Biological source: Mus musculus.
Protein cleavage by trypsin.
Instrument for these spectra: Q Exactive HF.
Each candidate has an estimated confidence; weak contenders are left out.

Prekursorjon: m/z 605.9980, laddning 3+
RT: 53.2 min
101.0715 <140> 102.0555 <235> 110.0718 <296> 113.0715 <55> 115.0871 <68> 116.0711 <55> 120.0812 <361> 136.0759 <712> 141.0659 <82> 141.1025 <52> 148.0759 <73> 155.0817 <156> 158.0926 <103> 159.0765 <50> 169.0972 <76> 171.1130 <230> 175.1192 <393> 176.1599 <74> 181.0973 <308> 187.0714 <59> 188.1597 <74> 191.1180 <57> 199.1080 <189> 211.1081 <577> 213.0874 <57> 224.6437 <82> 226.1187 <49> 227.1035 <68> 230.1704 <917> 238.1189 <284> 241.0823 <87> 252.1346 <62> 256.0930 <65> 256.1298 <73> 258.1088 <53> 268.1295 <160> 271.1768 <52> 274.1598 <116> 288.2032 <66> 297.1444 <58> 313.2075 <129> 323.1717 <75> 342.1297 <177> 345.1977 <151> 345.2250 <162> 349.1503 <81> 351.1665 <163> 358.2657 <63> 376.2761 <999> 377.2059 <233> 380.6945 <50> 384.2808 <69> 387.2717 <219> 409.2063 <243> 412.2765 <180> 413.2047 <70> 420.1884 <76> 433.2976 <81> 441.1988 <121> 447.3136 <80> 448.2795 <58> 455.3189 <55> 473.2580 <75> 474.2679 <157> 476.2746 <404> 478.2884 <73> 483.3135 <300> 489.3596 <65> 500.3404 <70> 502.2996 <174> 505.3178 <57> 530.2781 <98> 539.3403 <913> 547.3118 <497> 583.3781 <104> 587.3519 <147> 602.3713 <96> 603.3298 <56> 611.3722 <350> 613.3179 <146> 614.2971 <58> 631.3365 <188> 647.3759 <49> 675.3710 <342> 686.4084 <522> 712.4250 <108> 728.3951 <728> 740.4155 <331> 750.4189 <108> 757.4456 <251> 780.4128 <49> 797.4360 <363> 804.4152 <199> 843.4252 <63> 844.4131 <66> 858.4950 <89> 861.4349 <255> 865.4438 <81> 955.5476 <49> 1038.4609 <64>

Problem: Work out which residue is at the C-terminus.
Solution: It is lysine (K).

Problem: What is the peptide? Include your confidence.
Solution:
- (tmt)-M(ox)VAQEGPTAFYK(tmt) - 0.99

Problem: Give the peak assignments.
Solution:
* 376.2761 = y1
* 230.1704 = tag ion
* 539.3403 = y2
* 136.0759 = imm(Y)
* 686.4084 = y3
* 547.3118 = b3
* 476.2746 = b2
* 797.4360 = b6-CH4SO
* 120.0812 = imm(F)
* 611.3722 = b4-CH4SO
* 675.3710 = b4
* 740.4155 = y4-NH3
* 483.3135 = b3-CH4SO
* 238.1189 = GPT-H2O internal
* 861.4349 = b6
* 757.4456 = y4
* 102.0555 = imm(E)
* 377.2059 = b1
* 804.4152 = b5
* 412.2765 = b2-CH4SO
* 101.0715 = imm(Q)
* 858.4950 = y5
* 256.1298 = GPT internal
* 844.4131 = b6-NH3
* 843.4252 = b6-H2O
* 358.2657 = y1-H2O
* 448.2795 = a2
* 647.3759 = a4
* 955.5476 = y6

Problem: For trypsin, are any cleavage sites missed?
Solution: Zero.

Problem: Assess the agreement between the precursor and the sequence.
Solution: Computed m/z 605.9954, giving +4.4 ppm error.